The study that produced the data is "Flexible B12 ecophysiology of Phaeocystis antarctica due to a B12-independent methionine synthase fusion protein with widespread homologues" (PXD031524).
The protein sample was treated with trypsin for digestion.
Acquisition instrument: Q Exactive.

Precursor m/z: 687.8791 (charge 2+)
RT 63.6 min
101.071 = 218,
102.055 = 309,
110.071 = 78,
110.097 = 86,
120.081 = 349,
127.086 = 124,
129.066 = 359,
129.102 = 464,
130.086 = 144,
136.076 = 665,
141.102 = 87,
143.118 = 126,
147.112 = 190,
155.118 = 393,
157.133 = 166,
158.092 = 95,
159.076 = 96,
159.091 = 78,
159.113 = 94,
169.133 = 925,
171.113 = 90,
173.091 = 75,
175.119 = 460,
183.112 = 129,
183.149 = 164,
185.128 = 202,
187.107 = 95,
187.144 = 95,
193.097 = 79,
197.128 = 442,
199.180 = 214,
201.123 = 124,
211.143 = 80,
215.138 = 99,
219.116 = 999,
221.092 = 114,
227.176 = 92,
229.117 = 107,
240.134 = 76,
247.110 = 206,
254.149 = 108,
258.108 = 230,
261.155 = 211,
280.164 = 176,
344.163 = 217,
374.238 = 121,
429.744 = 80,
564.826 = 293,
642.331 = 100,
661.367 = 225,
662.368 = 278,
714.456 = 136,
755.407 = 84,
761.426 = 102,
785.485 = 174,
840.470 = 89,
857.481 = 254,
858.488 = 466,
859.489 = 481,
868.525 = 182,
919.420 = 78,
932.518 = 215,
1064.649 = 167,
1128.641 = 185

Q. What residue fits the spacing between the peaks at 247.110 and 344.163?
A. Gap: 97.053 | Match: proline (P) | Residue mass: 97.053

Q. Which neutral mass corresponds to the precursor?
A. M = (m/z − 1.00728) × 2 = 1373.744 Da.

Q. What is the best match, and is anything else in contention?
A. M[Oxidation]VPVM[Oxidation]AGGLLLGGK (almost certain, 99%)

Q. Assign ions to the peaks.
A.
* 147.112 = y1
* 261.155 = y3
* 374.238 = y4
* 714.456 = y8
* 785.485 = y9
* 932.518 = y10
* 1128.641 = y12
* 564.826 = y12^2+
* 247.110 = b2
* 344.163 = b3
* 129.102 = y1-H2O
* 130.086 = y1-NH3
* 187.107 = y2-NH3
* 868.525 = y10-CH4SO
* 1064.649 = y12-CH4SO
* 183.112 = b2-CH4SO
* 280.164 = b3-CH4SO
* 219.116 = a2

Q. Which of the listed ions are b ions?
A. b2 and b3.

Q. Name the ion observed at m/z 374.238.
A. The ion y4 gives the peak at m/z 374.238; it corresponds to the last 4 residues (LGGK), charge 1+.

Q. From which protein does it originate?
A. Uncharacterized protein (PANT1444_LOCUS11503, A0A7S0ER98), residues 112 to 125.